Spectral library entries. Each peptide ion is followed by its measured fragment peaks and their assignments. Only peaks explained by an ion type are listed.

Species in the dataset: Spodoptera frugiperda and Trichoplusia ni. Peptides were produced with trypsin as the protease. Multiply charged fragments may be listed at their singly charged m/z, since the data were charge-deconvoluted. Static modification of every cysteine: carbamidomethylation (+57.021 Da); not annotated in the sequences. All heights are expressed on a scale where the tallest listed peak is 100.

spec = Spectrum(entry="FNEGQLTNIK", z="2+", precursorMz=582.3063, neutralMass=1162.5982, mzs=[120.081, 773.454, 902.496, 262.119, 588.373, 475.288, 1016.539, 245.093, 884.483, 374.240, 716.432, 999.511, 147.113, 216.098, 431.157, 234.124, 244.093, 391.162, 374.135, 699.407, 260.197, 329.182, 756.420, 297.120, 448.182, 357.214, 226.083, 130.087, 315.131, 559.215, 186.088, 129.103, 458.262, 430.173, 301.115, 570.365, 442.267, 311.172], intensities=[100, 99, 95, 55, 50, 49, 42, 27, 22, 21, 19, 16, 13, 11, 11, 11, 11, 11, 11, 11, 10, 9, 8, 7, 5, 5, 5, 5, 5, 4, 4, 4, 4, 4, 4, 3, 3, 3], ann=["imm. F", "y7", "y8", "b2", "y5", "y4", "y9", "b2-NH3", "y8-H2O", "y3", "y6", "y9-NH3", "y1", "internal-TN", "b4-NH3", "a2", "internal-NE", "b3", "b3-NH3", "y6-NH3", "y2", "internal-LTN", "y7-NH3", "internal-EGQ-H2O", "b4", "y3-NH3", "internal-NE-H2O", "y1-NH3", "internal-EGQ", "b5-NH3", "internal-GQ", "y1-H2O", "y4-NH3", "b4-H2O", "internal-NEG", "y5-H2O", "internal-LTNI", "internal-LTN-H2O"])
Confidence: 99%

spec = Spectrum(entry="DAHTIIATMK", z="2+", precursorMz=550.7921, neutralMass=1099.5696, mzs=[1100.581, 777.456, 896.504, 457.761, 147.113, 129.102, 324.131, 425.179, 278.154, 805.416, 538.265, 676.406, 563.320, 484.277, 379.205, 651.352, 722.391, 306.120, 130.086, 159.077, 185.130], intensities=[100, 80, 49, 39, 38, 35, 29, 23, 11, 11, 10, 9, 9, 8, 8, 7, 7, 6, 6, 6, 4], ann=["parent", "y7", "y8-H2O", "y8++", "y1", "y1-H2O", "b3", "b4", "y2", "b8-H2O", "b5", "y6", "y5", "y9-H2O++", "y3", "b6", "b7", "b3-H2O", "y1-NH3", "a2", "internal-IA"])
Confidence: 99%